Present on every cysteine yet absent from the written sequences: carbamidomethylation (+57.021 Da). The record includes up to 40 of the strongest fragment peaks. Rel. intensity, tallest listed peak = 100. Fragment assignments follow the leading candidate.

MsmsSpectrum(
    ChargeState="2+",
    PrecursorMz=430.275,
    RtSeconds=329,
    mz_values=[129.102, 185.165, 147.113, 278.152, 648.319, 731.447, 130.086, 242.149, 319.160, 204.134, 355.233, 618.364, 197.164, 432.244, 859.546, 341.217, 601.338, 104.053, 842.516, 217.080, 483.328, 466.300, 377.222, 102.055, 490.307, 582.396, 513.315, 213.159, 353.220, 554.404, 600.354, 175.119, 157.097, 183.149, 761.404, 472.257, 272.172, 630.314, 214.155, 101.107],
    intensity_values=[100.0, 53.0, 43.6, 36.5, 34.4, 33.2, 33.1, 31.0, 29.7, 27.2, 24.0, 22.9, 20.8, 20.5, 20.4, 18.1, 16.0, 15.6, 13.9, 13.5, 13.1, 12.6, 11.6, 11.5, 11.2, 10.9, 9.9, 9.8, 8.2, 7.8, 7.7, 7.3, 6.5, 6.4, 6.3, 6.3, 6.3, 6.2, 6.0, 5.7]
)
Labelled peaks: y1 (147.113); y2 (278.152); y3 (377.222); y4 (490.307); y5 (618.364); y6 (731.447); b4 (483.328); b5 (582.396); y1-H2O (129.102); y1-NH3 (130.086); y5-NH3 (601.338); b3-NH3 (353.220); b4-NH3 (466.300); a1 (101.107); a5 (554.404); p (859.546); int. QLV (341.217); int. IQL (355.233); int. QLVM (472.257); immonium M (104.053)
Leading candidate: KIQLVMK
Conf.: 0.99
PTMs: none | Elemental formula: C39H74N10O9S | Bonds covered: 6 of 6 | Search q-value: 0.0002 | Neutral mass: 858.535 Da

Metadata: The sample: material: cells. Digestion enzyme: trypsin. Instrument: Orbitrap Fusion Lumos.